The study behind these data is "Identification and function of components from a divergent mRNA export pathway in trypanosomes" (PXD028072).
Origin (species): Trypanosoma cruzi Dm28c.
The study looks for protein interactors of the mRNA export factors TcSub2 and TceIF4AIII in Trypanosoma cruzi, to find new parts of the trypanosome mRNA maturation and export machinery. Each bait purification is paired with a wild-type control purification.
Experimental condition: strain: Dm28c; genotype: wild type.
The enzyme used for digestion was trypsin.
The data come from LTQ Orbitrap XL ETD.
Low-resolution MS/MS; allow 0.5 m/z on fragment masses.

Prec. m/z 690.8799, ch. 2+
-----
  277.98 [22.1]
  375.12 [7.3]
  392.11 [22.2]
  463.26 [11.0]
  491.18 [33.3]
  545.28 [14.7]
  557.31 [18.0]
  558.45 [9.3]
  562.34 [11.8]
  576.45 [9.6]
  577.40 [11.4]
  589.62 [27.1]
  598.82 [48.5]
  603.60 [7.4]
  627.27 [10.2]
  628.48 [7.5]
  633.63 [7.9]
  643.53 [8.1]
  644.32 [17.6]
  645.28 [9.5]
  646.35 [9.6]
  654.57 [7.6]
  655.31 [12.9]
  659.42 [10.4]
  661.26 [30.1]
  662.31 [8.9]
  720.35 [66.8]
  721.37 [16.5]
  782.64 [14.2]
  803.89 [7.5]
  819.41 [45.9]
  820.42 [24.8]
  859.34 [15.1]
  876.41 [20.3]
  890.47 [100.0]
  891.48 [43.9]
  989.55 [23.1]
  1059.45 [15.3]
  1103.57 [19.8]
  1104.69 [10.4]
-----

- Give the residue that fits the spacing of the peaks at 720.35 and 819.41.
  A residue mass of 99.07, that of valine (V), matches the observed gap of 99.06.

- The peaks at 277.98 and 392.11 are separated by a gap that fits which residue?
  Subtraction gives 114.13, which matches the residue mass of asparagine (N) (114.04).

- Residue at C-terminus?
  K, that is, lysine.

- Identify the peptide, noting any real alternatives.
  1) NYNVAVYPVLTK (0.99)

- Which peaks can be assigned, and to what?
  y5 = 557.31, y6 +Y = 720.35, y7 +V = 819.41, y8 +A = 890.47, y9 +V = 989.55, y10 +N = 1103.57, y11 2+ +Y = 633.63, b2 +NY = 277.98, b3 +N = 392.11, b4 +V = 491.18, b5 +A = 562.34, b6 +V = 661.26, b3-NH3 = 375.12, b5-NH3 = 545.28, b6-NH3 = 644.32, a4 = 463.26, b6-NH3 isotope = 645.28, b6 isotope = 662.31, y6 isotope = 721.37, y7 isotope = 820.42, y8 isotope = 891.48, y10 isotope = 1104.69

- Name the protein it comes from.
  Uncharacterized protein (C3747_110g72, A0A2V2WJD8), residues 524 to 535; it is shared, with other genes numbering 3.

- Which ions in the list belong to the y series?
  y5, y6, y7, y8, y9, y10 and y11.

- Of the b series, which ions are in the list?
  b2, b3, b4, b5 and b6.